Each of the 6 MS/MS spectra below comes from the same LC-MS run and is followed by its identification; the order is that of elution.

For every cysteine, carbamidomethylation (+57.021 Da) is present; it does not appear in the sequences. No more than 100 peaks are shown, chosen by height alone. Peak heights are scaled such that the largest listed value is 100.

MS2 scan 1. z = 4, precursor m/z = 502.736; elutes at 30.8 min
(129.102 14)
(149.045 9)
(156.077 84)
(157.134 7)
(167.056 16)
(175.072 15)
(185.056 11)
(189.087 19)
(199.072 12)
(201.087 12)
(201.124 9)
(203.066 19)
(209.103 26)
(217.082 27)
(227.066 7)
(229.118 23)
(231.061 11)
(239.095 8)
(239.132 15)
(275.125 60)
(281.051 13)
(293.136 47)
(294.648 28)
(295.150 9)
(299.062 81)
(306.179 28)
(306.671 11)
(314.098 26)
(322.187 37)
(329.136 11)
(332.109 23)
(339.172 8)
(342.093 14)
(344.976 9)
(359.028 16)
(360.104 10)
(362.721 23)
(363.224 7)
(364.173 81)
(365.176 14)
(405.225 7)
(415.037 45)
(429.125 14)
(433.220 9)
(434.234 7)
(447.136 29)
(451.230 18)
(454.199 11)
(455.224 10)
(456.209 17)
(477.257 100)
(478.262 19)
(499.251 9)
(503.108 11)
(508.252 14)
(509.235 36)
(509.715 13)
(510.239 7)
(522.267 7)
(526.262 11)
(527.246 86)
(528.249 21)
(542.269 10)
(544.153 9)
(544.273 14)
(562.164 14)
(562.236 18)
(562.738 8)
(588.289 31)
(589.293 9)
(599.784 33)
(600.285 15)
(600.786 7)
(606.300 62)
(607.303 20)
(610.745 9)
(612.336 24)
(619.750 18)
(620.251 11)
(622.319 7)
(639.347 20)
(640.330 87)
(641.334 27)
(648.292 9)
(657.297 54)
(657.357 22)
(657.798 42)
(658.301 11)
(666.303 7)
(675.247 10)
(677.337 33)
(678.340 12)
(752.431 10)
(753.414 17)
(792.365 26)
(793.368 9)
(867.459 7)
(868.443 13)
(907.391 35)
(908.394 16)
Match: QTDKAILDSEDDAELAHH - 99%
Bond coverage: 12 of 17; Taxon: Escherichia coli
Annotation:
156.077  y1
175.072  internal DS-CO
185.056  internal DS-H2O
189.087  internal TD-CO
199.072  internal TD-H2O
201.087  internal AE
201.124  internal LD-CO
203.066  internal DS
209.103  internal AH
217.082  internal TD
229.118  internal LD
231.061  internal DD
239.132  y4++
275.125  y2-H2O
293.136  y2
294.648  y5-H2O++
295.150  y5-H2O++ isotope
314.098  internal DSE-H2O
322.187  internal LAH
332.109  internal DSE
339.172  y6++
342.093  internal EDD-H2O
360.104  internal EDD
364.173  y3
365.176  y3 isotope
434.234  b8-H2O++
447.136  internal DSED
451.230  internal ELAH
454.199  y8++
455.224  b4-H2O
456.209  b4-NH3
477.257  y4
478.262  y4 isotope
509.715  y9-H2O++
526.262  b5-H2O
527.246  b5-NH3
528.249  b5-NH3 isotope
542.269  b10-H2O++
544.273  b5
562.236  y10++
562.738  y10++ isotope
588.289  y5-H2O
589.293  y5-H2O isotope
599.784  b11-H2O++
600.285  b11-H2O++ isotope
600.786  b11-H2O++ 2nd isotope
606.300  y5
607.303  y5 isotope
610.745  y11-H2O++
619.750  y11++
620.251  y11++ isotope
639.347  b6-H2O
640.330  b6-NH3
641.334  b6-NH3 isotope
657.297  b12-H2O++
657.357  b6
657.798  b12-H2O++ isotope
658.301  b12-H2O++ 2nd isotope
666.303  b12++
677.337  y6
678.340  y6 isotope
752.431  b7-H2O
753.414  b7-NH3
792.365  y7
793.368  y7 isotope
867.459  b8-H2O
868.443  b8-NH3
907.391  y8
908.394  y8 isotope

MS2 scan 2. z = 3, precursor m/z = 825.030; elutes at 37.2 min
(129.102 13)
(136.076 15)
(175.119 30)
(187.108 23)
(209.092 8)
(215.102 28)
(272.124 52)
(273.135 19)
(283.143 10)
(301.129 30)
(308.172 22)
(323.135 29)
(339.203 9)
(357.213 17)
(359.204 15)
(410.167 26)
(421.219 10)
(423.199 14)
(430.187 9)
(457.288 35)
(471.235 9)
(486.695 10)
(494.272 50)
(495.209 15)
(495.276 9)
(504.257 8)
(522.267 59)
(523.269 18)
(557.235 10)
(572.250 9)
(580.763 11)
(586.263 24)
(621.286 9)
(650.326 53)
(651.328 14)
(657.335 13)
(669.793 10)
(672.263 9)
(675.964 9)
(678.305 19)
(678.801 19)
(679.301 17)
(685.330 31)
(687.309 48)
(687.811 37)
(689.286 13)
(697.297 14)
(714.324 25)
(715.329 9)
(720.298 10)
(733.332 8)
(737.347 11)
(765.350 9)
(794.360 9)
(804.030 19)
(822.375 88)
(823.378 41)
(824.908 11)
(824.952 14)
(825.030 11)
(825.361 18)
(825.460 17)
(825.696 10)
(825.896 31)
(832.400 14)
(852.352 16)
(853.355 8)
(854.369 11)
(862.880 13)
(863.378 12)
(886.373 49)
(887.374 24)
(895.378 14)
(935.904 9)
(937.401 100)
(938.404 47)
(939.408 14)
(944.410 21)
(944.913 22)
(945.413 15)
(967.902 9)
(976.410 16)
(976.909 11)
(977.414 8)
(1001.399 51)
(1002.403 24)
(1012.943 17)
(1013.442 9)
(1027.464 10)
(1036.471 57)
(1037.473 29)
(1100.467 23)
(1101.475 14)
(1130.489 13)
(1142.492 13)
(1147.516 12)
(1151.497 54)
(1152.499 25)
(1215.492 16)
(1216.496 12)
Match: KDTPSFGHSCRHSMCIEMHR - 90%
Bond coverage: 6 of 19; Taxon: Escherichia coli
Annotation:
175.119  y1
423.199  y6++
572.250  y4
669.793  y10-H2O++
678.801  y10++
679.301  y10++ isotope
685.330  y5
697.297  b12-NH3++
825.030  precursor+++
825.361  precursor+++ isotope
825.696  precursor+++ 2nd isotope
886.373  b15-NH3++
976.410  y7
977.414  y7 isotope
1100.467  b10-NH3
1101.475  b10-NH3 isotope

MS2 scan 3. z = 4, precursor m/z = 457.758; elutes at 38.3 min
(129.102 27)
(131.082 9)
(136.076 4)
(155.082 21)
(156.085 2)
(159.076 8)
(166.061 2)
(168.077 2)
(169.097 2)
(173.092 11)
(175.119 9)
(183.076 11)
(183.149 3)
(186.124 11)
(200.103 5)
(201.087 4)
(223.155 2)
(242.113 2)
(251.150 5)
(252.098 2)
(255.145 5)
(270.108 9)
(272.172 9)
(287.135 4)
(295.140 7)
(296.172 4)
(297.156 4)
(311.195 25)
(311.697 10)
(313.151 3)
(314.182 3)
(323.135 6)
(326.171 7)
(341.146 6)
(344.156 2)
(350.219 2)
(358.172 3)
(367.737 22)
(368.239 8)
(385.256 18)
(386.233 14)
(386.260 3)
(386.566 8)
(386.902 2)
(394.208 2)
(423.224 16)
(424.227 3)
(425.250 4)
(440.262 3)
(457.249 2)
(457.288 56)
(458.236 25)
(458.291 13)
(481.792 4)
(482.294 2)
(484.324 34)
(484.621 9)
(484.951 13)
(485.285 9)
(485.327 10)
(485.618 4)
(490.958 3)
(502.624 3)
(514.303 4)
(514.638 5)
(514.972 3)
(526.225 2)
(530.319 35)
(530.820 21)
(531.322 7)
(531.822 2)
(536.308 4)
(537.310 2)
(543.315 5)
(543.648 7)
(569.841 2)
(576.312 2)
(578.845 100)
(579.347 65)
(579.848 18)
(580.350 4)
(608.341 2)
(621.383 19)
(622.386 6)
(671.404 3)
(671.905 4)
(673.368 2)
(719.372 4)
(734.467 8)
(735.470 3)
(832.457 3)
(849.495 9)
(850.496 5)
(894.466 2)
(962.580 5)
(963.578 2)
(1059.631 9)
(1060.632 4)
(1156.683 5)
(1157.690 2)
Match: EASAQGKPPLDIHVLPR - 99%
Bond coverage: 13 of 16; Taxon: Escherichia coli
Annotation:
131.082  internal AS-CO
159.076  internal AS
173.092  a2
175.119  y1
183.076  b2-H2O
186.124  internal GK
200.103  internal AQ
201.087  b2
223.155  internal IH-CO
251.150  internal IH
255.145  y2-NH3
270.108  b3-H2O
272.172  y2
287.135  internal SAQ
311.195  y5++
311.697  y5++ isotope
314.182  internal QGK
326.171  internal PLD
341.146  b4-H2O
344.156  internal SAQG
350.219  internal IHV
358.172  internal ASAQ
367.737  y6++
368.239  y6++ isotope
385.256  y3
386.233  y10+++
386.260  y3 isotope
386.566  y10+++ isotope
386.902  y10+++ 2nd isotope
423.224  internal PPLD
424.227  internal PPLD isotope
425.250  y7++
481.792  y8++
482.294  y8++ isotope
484.324  y4
514.303  y14+++
514.638  y14+++ isotope
514.972  y14+++ 2nd isotope
526.225  b6-H2O
530.319  y9++
530.820  y9++ isotope
531.322  y9++ 2nd isotope
531.822  y9++ 3rd isotope
536.308  internal PPLDI
537.310  internal PPLDI isotope
543.315  y15+++
543.648  y15+++ isotope
569.841  y10-H2O++
576.312  internal PLDIH
578.845  y10++
579.347  y10++ isotope
579.848  y10++ 2nd isotope
580.350  y10++ 3rd isotope
621.383  y5
622.386  y5 isotope
671.404  y12++
671.905  y12++ isotope
673.368  internal PPLDIH
734.467  y6
735.470  y6 isotope
849.495  y7
850.496  y7 isotope
962.580  y8
963.578  y8 isotope
1059.631  y9
1060.632  y9 isotope
1156.683  y10
1157.690  y10 isotope

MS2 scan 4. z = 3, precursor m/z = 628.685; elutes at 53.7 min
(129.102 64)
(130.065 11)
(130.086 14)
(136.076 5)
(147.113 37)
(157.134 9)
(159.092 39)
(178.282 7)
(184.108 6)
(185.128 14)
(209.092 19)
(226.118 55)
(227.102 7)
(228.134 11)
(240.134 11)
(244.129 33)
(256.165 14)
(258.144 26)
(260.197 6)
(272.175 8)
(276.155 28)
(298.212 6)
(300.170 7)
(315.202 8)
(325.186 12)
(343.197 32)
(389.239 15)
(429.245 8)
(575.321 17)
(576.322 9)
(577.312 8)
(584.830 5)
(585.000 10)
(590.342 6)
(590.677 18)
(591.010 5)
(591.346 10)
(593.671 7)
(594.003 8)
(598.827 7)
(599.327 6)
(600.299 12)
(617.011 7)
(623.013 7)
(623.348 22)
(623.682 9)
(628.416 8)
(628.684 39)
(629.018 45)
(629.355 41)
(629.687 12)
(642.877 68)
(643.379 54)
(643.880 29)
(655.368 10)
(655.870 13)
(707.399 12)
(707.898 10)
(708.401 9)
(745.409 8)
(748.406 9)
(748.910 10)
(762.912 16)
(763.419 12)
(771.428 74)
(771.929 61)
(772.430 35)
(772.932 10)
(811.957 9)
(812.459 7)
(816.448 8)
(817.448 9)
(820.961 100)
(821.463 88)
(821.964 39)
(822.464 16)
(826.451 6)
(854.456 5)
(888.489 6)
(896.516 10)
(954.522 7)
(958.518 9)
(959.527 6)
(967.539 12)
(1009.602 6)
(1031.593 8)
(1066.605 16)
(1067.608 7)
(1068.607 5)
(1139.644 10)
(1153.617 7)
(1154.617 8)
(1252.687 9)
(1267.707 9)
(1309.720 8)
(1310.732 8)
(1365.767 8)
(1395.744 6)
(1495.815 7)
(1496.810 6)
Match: DKVQEPRPFVIWLEK - 99%
Bond coverage: 11 of 14; Taxon: Escherichia coli
Annotation:
129.102  y1-H2O
130.086  y1-NH3
147.113  y1
159.092  immonium W
226.118  b2-H2O
227.102  b2-NH3
228.134  internal VQ
244.129  b2
258.144  y2-H2O
272.175  internal IW-CO
276.155  y2
300.170  internal IW
315.202  a3
325.186  b3-H2O
343.197  b3
389.239  y3
575.321  y4
576.322  y4 isotope
590.342  y14+++
598.827  b10++
599.327  b10++ isotope
600.299  b5
623.013  precursor-NH3+++
628.684  precursor+++
629.018  precursor+++ isotope
629.355  precursor+++ 2nd isotope
629.687  precursor+++ 3rd isotope
642.877  y10++
643.379  y10++ isotope
643.880  y10++ 2nd isotope
655.368  b11++
655.870  b11++ isotope
707.399  y11++
707.898  y11++ isotope
708.401  y11++ 2nd isotope
748.406  b12++
748.910  b12++ isotope
762.912  y12-NH3++
763.419  y12-NH3++ isotope
771.428  y12++
771.929  y12++ isotope
772.430  y12++ 2nd isotope
772.932  y12++ 3rd isotope
811.957  y13-H2O++
812.459  y13-H2O++ isotope
820.961  y13++
821.463  y13++ isotope
821.964  y13++ 2nd isotope
822.464  y13++ 3rd isotope
1031.593  y8
1309.720  b11
1310.732  b11 isotope
1495.815  b12
1496.810  b12 isotope

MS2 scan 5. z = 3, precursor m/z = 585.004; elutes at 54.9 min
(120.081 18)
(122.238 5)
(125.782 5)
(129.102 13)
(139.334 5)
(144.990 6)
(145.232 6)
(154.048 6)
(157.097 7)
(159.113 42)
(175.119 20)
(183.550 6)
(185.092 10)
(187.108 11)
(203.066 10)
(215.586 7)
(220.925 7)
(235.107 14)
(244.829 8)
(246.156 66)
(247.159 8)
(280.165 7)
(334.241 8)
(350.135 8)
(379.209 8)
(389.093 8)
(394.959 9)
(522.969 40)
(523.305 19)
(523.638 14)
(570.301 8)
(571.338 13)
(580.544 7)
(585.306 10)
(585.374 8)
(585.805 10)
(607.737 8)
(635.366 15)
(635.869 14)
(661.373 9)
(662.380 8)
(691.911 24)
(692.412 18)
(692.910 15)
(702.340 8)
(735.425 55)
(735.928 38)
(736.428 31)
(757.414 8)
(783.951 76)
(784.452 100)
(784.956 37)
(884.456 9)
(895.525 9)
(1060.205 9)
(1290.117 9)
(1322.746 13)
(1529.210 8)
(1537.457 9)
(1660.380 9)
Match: SVPSLQIGRLEVIDAR - 90%
Bond coverage: 7 of 15; Taxon: Escherichia coli
Annotation:
157.097  internal PS-CO
159.113  a2
175.119  y1
185.092  internal PS
187.108  b2
246.156  y2
247.159  y2 isotope
522.969  y14+++
523.305  y14+++ isotope
523.638  y14+++ 2nd isotope
571.338  y10++
635.366  y11++
635.869  y11++ isotope
691.911  y12++
692.412  y12++ isotope
692.910  y12++ 2nd isotope
735.425  y13++
735.928  y13++ isotope
736.428  y13++ 2nd isotope
783.951  y14++
784.452  y14++ isotope
784.956  y14++ 2nd isotope

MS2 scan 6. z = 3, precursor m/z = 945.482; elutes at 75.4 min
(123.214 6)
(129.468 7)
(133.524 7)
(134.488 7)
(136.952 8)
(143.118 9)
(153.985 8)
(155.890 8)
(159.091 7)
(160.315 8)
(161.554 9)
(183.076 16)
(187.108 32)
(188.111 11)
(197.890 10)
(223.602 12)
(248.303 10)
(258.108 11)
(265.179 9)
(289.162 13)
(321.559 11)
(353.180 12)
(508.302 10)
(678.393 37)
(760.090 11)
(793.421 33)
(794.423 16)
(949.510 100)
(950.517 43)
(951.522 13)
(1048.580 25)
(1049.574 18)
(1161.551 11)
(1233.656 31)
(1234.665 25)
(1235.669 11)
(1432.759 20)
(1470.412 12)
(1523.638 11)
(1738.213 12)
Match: EAGLSDLSLKDSWGAAGQVGVDYLINR - 90%
Bond coverage: 8 of 26; Taxon: Escherichia coli
Annotation:
159.091  immonium W
183.076  b2-H2O
258.108  b3
289.162  y2
353.180  b4-H2O
678.393  y5
793.421  y6
794.423  y6 isotope
949.510  y8
950.517  y8 isotope
951.522  y8 2nd isotope
1048.580  y9
1049.574  y9 isotope
1233.656  y11
1234.665  y11 isotope
1235.669  y11 2nd isotope
1432.759  y14

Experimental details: The sample analysed here came from Escherichia coli. Escherichia coli K12 cells were grown with the photo-reactive amino acid photo-leucine and UV crosslinked in vivo; the membrane fraction was digested and crosslinked peptides enriched by strong cation exchange and size-exclusion chromatography. The crosslinks serve as distance restraints for AlphaLink, a modified AlphaFold2 that integrates experimental contacts into structure prediction. Experimental condition: run type: fraction series; strain: K12; material: cells; treatment: photo-leucine labelling and in-cell UV crosslinking; dose: 0.75 mM photo-leucine; time: 22 h growth; medium: M9 minimal medium with 0.2% glucose; extract: membrane fraction, crosslinked peptides enriched by SCX and SEC; fraction: SCX20_SEC10. Proteolysis was carried out with trypsin. Tandem mass spectra were obtained on Orbitrap Fusion Lumos.